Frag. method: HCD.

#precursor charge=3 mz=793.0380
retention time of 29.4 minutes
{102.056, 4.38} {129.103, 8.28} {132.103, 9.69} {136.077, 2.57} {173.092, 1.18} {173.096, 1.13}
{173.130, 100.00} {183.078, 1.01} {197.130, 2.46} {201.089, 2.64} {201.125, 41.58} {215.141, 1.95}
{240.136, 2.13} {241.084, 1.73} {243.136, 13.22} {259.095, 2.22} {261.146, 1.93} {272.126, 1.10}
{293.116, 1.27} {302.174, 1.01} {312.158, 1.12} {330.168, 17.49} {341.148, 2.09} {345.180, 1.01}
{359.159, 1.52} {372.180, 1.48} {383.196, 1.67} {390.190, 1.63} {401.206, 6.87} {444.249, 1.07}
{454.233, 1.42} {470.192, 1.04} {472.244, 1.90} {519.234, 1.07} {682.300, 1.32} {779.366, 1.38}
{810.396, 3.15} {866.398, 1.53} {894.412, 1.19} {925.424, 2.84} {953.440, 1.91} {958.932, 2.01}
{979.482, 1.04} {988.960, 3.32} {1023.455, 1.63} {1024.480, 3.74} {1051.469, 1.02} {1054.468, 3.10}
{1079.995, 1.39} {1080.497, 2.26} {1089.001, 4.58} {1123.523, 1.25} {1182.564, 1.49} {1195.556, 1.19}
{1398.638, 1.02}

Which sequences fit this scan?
{"SLEAASEKYSEKEDKYEEEI": "high, 99%"}

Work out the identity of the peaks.
102.056 (imm E); 132.103 (y1); 136.077 (imm Y); 173.092 (int(EA-CO)); 173.130 (a2); 183.078 (int(EA-H2O)); 201.089 (int(EA)); 201.125 (b2); 241.084 (int(EE-H2O)); 243.136 (y2-H2O); 259.095 (int(EE)); 261.146 (y2); 272.126 (int(EAA)); 293.116 (int(YE)); 302.174 (a3); 312.158 (b3-H2O); 330.168 (b3); 345.180 (int(SEK)); 359.159 (int(EAAS)); 372.180 (y3-H2O); 383.196 (b4-H2O); 390.190 (y3); 401.206 (b4); 444.249 (a5); 454.233 (b5-H2O); 472.244 (b5); 519.234 (y4); 682.300 (y5); 810.396 (y6); 925.424 (y7); 953.440 (y15^2+); 979.482 (b9); 988.960 (y16^2+); 1024.480 (y17^2+); 1054.468 (y8); 1079.995 (y18-H2O^2+); 1080.497 (y18-NH3^2+); 1089.001 (y18^2+); 1182.564 (y9); 1195.556 (b11); 1398.638 (y11)

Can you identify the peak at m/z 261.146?
m/z 261.146 represents y2, namely the last 2 residues (EI), charge 1+.